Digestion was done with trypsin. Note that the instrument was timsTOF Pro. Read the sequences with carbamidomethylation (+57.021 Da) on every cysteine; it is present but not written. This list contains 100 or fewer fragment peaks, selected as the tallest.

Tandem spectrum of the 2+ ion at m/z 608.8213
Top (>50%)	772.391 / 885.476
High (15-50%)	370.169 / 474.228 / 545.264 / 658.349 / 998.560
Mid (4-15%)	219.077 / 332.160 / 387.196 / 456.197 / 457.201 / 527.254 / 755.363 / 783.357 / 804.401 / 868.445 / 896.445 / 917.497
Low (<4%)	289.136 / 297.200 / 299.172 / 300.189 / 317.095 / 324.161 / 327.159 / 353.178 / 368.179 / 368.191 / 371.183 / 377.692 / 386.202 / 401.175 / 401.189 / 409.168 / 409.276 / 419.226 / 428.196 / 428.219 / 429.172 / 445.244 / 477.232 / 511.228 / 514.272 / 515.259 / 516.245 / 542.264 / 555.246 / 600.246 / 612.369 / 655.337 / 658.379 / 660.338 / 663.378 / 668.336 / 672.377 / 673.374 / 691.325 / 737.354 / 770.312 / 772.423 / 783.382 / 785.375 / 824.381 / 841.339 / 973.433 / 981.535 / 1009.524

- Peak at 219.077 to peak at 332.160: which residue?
  The gap amounts to 113.083; the matching residue is leucine or isoleucine (L/I) at residue mass 113.084.

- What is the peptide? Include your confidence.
  SMLLNLASPDR, probability 0.99

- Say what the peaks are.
  772.391 y7 | 885.476 y8 | 545.264 y5 | 658.349 y6 | 998.560 y9 | 474.228 y4 | 370.169 y3-NH3 | 868.445 y8-NH3 | 387.196 y3 | 332.160 b3 | 755.363 y7-NH3 | 457.201 y4-NH3 | 527.254 y5-H2O | 219.077 b2 | 542.264 b5-NH3 | 672.377 b6 | 981.535 y9-NH3 | 386.202 internal-NLAS | 299.172 internal-NLA | 445.244 b4 | 377.692 y7-H2O++
Further peaks fit a co-eluting peptide: SLVLLDVSENK (2+), giving 300.189 b3 | 477.232 y4 | 691.325 y6 | 804.401 y7